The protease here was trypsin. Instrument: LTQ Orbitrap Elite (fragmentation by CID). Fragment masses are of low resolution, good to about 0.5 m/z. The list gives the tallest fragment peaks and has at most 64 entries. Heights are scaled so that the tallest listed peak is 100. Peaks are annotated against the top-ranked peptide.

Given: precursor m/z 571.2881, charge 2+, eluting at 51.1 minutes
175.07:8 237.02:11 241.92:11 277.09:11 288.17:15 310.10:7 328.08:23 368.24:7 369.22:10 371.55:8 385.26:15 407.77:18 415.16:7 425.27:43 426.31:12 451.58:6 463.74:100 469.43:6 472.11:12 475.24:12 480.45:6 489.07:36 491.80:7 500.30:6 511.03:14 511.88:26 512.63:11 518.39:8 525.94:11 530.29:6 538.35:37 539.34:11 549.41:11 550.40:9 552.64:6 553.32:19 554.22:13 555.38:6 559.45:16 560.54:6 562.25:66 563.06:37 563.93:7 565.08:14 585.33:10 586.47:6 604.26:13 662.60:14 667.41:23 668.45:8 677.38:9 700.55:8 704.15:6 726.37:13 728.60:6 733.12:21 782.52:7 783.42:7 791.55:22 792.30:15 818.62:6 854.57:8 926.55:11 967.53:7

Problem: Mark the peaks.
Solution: 175.07 -> y1 | 288.17 -> y2 | 425.27 -> y3 | 538.35 -> y4 | 667.41 -> y5 | 407.77 -> y6++ | 328.08 -> b3 | 475.24 -> b4 | 604.26 -> b5 | 967.53 -> b8 | 310.10 -> b3-H2O | 562.25 -> precursor-H2O++ | 426.31 -> y3 iso1 | 539.34 -> y4 iso1 | 668.45 -> y5 iso1

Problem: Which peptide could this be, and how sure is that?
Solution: {"[Gln->pyro-Glu]-QSEFELHLR": "99%"}

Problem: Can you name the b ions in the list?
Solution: b3, b4, b5 and b8.